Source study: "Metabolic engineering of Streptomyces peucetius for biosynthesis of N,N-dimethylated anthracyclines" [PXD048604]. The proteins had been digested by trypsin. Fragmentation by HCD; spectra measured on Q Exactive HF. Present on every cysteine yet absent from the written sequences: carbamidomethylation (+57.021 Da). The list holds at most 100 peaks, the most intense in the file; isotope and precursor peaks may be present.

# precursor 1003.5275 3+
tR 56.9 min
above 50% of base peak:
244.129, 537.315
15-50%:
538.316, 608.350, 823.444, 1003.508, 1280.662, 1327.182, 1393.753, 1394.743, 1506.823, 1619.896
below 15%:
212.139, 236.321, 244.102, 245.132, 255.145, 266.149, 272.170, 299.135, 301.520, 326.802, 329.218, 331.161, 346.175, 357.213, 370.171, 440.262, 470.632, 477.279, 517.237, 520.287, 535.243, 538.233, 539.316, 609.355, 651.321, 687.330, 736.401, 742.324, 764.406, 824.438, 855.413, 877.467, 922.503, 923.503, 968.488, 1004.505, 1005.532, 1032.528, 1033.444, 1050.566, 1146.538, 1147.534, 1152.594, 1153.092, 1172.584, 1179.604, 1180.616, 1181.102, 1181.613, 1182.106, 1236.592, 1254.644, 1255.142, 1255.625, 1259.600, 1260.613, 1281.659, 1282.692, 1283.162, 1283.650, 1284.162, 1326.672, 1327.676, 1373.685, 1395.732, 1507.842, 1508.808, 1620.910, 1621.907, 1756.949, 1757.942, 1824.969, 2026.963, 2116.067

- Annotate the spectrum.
  272.170 [y2 +PR]; 440.262 [y4 +PA]; 537.315 [y5 +P]; 608.350 [y6 +A]; 736.401 [y7 +Q]; 823.444 [y8 +S]; 922.503 [y9 +V]; 1050.566 [y10 +Q]; 1179.604 [y11 +E]; 1280.662 [y12 +T]; 1393.753 [y13 +L]; 1506.823 [y14 +I]; 1619.896 [y15 +L]; 1756.949 [y16 +H]; 1152.594 [y22++]; 1181.102 [y23++ +G]; 1254.644 [y24++ +F]; 1283.162 [y25++ +G]; 1326.672 [y26++ +S]; 244.129 [b3 +TAA]; 357.213 [b4 +I]; 255.145 [y2-NH3]; 520.287 [y5-NH3]; 1172.584 [y23-NH3++]; 329.218 [a4]; 266.149 [APP internal]; 245.132 [b3 13C]; 538.316 [y5 13C]; 539.316 [y5 13C2]; 609.355 [y6 13C]; 923.503 [y9 13C]; 1153.092 [y22++ 13C]; 1180.616 [y11 13C]; 1181.613 [y23++ 13C]; 1182.106 [y23++ 13C2]; 1255.142 [y24++ 13C]; 1281.659 [y12 13C]; 1327.182 [y26++ 13C]; 1327.676 [y26++ 13C2]; 1620.910 [y15 13C]; 1621.907 [y15 13C2]; 1757.942 [y16 13C]

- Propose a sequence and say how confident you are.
  TAAISGFGFGGTNAHLILTEQVSQAPPAPR (confidence 0.99)

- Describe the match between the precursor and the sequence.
  m/z calculated: 1003.5245. Resulting error: +3.0 ppm.

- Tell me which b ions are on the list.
  b3 and b4.